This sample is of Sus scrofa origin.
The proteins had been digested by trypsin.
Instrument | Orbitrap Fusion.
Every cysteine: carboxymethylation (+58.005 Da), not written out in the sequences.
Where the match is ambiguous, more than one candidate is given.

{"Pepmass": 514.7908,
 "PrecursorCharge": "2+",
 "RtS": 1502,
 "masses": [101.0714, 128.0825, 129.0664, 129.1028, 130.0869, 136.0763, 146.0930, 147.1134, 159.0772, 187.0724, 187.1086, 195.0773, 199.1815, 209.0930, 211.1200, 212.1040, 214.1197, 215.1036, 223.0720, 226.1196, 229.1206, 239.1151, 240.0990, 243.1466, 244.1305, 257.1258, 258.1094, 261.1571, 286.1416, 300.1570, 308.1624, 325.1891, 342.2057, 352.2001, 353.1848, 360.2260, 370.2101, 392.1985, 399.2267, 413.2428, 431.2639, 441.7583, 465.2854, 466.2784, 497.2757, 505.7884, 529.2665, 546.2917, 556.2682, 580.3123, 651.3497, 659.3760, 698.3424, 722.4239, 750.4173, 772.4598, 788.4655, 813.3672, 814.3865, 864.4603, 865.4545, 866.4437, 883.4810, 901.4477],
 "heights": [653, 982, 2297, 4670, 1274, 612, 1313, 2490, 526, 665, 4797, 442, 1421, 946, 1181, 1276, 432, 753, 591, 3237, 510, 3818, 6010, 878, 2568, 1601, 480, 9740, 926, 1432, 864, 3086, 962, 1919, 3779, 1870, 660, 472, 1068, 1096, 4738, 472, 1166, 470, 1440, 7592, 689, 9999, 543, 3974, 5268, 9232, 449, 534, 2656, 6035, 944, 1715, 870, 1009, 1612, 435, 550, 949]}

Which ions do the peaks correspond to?
147.1134: y1+ | 261.1571: y2+ | 360.2260: y3+ | 431.2639: y4+ | 546.2917: y5+ | 659.3760: y6+ | 772.4598: y7+ | 257.1258: b2+ | 370.2101: b3+ | 129.1028: y1-H2O+ | 130.0869: y1-NH3+ | 243.1466: y2-H2O+ | 244.1305: y2-NH3+ | 529.2665: y5-NH3+ | 441.7583: y8-H2O++ | 239.1151: b2-H2O+ | 240.0990: b2-NH3+ | 352.2001: b3-H2O+ | 353.1848: b3-NH3+ | 465.2854: b4-H2O+ | 580.3123: b5-H2O+ | 651.3497: b6-H2O+ | 750.4173: b7-H2O+ | 864.4603: b8-H2O+ | 101.0714: a1+ | 505.7884: precursor-H2O++ | 159.0772: int(DA-CO) | 187.0724: int(DA) | 214.1197: int(VN) | 229.1206: int(ID) | 286.1416: int(DAV) | 300.1570: int(IDA) | 342.2057: int(IID) | 399.2267: int(IDAV) | 413.2428: int(IIDA)

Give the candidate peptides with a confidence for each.
1. QQIIDAVNK, probability 99%

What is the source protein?
Collagen alpha-3(VI) chain (A0A8D1U719), residues 1690 to 1698; it is shared, with other genes numbering 21.

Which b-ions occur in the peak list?
b2 and b3.

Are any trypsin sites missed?
No.